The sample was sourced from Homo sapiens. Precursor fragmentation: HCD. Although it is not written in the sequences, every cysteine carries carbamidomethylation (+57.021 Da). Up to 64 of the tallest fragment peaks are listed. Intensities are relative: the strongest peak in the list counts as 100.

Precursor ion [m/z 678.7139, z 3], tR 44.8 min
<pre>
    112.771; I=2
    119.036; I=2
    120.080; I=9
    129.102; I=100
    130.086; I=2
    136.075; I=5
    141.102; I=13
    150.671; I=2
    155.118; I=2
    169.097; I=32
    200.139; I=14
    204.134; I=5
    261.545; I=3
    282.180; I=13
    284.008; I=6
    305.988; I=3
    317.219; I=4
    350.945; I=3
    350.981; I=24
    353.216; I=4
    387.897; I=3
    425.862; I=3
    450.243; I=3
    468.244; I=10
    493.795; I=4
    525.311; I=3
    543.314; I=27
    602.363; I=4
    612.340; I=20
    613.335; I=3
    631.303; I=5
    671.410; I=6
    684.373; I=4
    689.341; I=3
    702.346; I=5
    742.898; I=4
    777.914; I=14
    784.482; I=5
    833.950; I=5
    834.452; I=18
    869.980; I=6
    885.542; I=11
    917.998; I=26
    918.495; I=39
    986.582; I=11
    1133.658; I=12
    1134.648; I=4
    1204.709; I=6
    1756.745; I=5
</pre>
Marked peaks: 204.134 [y2], 317.219 [y3], 543.314 [y5], 671.410 [y6], 784.482 [y7], 885.542 [y8], 986.582 [y9], 493.795 [y9 2+], 1133.658 [y10], 1204.709 [y11], 684.373 [y12 2+], 833.950 [y15 2+], 917.998 [y17 2+], 612.340 [y17 3+], 200.139 [b2], 129.102 [y1-H2O], 130.086 [y1-NH3], 525.311 [y5-H2O], 282.180 [int. PAI], 353.216 [int. PAIA], 468.244 [int. PAIAD], 120.080 [immonium F], 136.075 [immonium Y], 918.495 [y17 2+ isotope]
Match: AKPAIADYAFTTLKPELGK
Estimated probability: 99%
Chemical formula: C95H152N22O27; Calculated mass: 2033.1197 Da; Bond coverage: 12 of 18; Protein: GTP-binding protein 10 (GTPBP10, A4D1E9); Organism: Homo sapiens; Precursor neutral mass: 2033.120 Da; Order taken from the database: A1-K2, P3-A4, I5-D7, P15-E16, G18-K19